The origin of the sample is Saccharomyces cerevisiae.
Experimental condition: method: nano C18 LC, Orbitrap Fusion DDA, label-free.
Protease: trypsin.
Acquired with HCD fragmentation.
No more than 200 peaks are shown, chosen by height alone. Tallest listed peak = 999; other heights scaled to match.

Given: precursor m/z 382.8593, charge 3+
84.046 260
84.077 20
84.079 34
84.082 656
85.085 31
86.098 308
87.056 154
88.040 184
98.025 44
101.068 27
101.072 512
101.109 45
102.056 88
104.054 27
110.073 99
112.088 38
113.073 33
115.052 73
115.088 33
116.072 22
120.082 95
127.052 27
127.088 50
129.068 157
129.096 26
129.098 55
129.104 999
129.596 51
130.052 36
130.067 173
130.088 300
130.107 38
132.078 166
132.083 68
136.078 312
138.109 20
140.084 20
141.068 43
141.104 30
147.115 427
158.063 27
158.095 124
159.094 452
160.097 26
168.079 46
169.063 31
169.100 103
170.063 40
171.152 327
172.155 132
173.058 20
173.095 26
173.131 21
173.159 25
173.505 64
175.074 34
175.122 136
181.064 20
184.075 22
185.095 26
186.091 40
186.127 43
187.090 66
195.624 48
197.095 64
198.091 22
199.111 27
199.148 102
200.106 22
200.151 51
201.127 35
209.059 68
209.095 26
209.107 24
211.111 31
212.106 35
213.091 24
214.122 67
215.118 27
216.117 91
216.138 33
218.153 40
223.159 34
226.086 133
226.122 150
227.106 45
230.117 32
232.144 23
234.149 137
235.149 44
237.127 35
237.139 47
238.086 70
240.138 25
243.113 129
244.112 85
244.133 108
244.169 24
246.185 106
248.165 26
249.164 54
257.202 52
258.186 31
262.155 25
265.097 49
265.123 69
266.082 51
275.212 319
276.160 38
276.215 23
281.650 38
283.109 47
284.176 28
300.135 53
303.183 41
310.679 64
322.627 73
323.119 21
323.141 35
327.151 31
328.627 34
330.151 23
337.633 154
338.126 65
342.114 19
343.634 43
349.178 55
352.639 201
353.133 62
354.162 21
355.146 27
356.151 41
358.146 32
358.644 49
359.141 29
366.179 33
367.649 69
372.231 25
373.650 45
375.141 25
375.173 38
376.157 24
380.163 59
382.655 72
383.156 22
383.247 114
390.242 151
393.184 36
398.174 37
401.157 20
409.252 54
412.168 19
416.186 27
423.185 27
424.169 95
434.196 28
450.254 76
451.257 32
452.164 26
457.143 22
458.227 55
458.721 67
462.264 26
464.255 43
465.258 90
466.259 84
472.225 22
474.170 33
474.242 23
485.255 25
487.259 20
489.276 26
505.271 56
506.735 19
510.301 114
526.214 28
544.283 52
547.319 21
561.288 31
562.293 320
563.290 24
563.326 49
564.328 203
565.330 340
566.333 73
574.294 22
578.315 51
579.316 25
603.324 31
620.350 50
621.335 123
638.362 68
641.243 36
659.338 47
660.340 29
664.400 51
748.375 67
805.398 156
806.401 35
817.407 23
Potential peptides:
* VNQGWGDDKK (prob. 0.99)
Elemental formula: C49H75N15O17
Matched intensity: 39%
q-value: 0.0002
Source protein: Suppressor protein STM1 (STM1, P39015)
Fragment ions: 84.046: immonium Q-NH3; 84.082: immonium K-NH3; 85.085: immonium K-NH3 M+1; 87.056: immonium N; 88.040: immonium D; 101.072: immonium Q; 101.109: immonium K; 129.104: y1-H2O; 129.596: y2-NH3 2+; 130.088: y1-NH3; 138.109: y2 2+; 147.115: y1; 159.094: immonium W; 160.097: immonium W M+1; 186.127: a2; 195.624: y3 2+; 197.095: b2-NH3; 214.122: b2; 244.133: y4-H2O 2+; 257.202: y2-H2O; 258.186: y2-NH3; 275.212: y2; 276.215: y2 M+1; 281.650: y5 2+; 300.135: internal NQG; 359.141: internal WGD; 366.179: y6-NH3 2+; 372.231: y3-H2O; 390.242: y3; 416.186: internal GDDK; 458.227: y8-H2O 2+; 458.721: y8-NH3 2+; 474.170: internal WGDD; 487.259: y4-H2O; 505.271: y4; 544.283: y5-H2O; 562.293: y5; 748.375: y6; 805.398: y7; 806.401: y7 M+1